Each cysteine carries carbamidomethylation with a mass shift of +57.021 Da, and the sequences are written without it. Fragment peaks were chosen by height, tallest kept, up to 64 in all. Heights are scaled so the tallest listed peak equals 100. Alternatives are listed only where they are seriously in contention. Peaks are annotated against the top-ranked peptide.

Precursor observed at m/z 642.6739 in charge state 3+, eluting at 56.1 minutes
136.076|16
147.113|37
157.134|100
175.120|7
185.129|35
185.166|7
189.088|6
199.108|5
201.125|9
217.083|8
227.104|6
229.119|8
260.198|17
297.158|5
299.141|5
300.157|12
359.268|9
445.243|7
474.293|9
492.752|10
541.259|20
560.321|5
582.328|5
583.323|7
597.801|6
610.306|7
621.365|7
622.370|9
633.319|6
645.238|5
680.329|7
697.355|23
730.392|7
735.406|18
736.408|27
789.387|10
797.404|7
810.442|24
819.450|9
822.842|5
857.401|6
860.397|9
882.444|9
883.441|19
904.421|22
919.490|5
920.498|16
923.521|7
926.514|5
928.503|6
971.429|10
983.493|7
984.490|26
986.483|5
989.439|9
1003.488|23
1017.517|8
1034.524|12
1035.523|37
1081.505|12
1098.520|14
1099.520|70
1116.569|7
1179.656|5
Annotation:
ion	m/z
y1+	147.113
y2+	260.198
y4+	560.321
y6+	789.387
y7+	904.421
y8+	1003.488
y9+	1116.569
b2+	229.119
b6+	697.355
b7+	810.442
b8+	923.521
b6-NH3+	680.329
a2+	201.125
Ranked matches:
1. DLKPENILVDNDFH(+15.99)IK [75%]

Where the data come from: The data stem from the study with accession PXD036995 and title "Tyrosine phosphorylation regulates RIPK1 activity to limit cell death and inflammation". The sample under study is from Homo sapiens. Proteolysis: trypsin. The fragmentation method was HCD, and the measurements were made on Orbitrap Fusion.